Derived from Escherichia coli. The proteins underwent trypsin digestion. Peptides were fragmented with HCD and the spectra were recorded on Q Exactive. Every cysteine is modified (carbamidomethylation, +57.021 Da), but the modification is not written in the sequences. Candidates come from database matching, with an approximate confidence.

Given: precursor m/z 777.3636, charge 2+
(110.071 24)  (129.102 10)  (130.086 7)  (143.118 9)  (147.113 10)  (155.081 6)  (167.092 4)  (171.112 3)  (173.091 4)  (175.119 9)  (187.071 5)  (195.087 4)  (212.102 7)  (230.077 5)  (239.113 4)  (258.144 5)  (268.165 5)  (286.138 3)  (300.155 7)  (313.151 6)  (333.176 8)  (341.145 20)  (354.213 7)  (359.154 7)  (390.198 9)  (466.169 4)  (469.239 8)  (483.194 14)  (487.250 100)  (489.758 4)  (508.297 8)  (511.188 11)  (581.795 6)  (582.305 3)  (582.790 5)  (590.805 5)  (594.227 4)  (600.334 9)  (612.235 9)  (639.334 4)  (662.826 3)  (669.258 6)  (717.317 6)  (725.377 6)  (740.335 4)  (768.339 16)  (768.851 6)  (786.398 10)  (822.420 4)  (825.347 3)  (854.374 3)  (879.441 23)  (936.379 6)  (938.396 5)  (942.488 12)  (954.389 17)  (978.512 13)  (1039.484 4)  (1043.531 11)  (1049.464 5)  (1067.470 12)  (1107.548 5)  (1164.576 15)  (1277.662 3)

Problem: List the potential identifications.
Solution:
* DNSGHTGVGEIPGGEK (confident, 99%)

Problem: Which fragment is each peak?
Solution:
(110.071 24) [Imm-H]  (129.102 10) [y1-H2O]  (130.086 7) [y1-NH3]  (143.118 9) [none]  (147.113 10) [y1]  (155.081 6) [int. PG]  (167.092 4) [int. GH-CO]  (171.112 3) [none]  (173.091 4) [none]  (175.119 9) [none]  (187.071 5) [int. GE]  (195.087 4) [int. GH]  (212.102 7) [int. PGG]  (230.077 5) [b2]  (239.113 4) [int. HT]  (258.144 5) [y2-H2O]  (268.165 5) [int. IPG]  (286.138 3) [int. VGE]  (300.155 7) [int. GEI]  (313.151 6) [none]  (333.176 8) [y3]  (341.145 20) [int. PGGE]  (354.213 7) [none]  (359.154 7) [none]  (390.198 9) [y4]  (466.169 4) [none]  (469.239 8) [y5-H2O]  (483.194 14) [a5]  (487.250 100) [y5]  (489.758 4) [none]  (508.297 8) [none]  (511.188 11) [b5]  (581.795 6) [y12-H2O²⁺]  (582.305 3) [none]  (582.790 5) [none]  (590.805 5) [y12²⁺]  (594.227 4) [b6-H2O]  (600.334 9) [y6]  (612.235 9) [b6]  (639.334 4) [none]  (662.826 3) [y14²⁺]  (669.258 6) [b7]  (717.317 6) [none]  (725.377 6) [none]  (740.335 4) [none]  (768.339 16) [none]  (768.851 6) [precursor-NH3²⁺]  (786.398 10) [y8]  (822.420 4) [none]  (825.347 3) [b9]  (854.374 3) [none]  (879.441 23) [none]  (936.379 6) [b10-H2O]  (938.396 5) [none]  (942.488 12) [y10]  (954.389 17) [b10]  (978.512 13) [none]  (1039.484 4) [a11]  (1043.531 11) [y11]  (1049.464 5) [b11-H2O]  (1067.470 12) [b11]  (1107.548 5) [none]  (1164.576 15) [none]  (1277.662 3) [none]

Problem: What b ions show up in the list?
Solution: b2, b5, b6, b7, b9, b10 and b11.

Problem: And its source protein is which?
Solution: Glucarate dehydratase (gudD, P0AES3), residues 45 to 60.

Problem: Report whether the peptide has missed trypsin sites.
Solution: No, none.

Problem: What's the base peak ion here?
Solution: The peak at m/z 487.250 is assigned to y5, which represents the last 5 residues (PGGEK), charge 1+.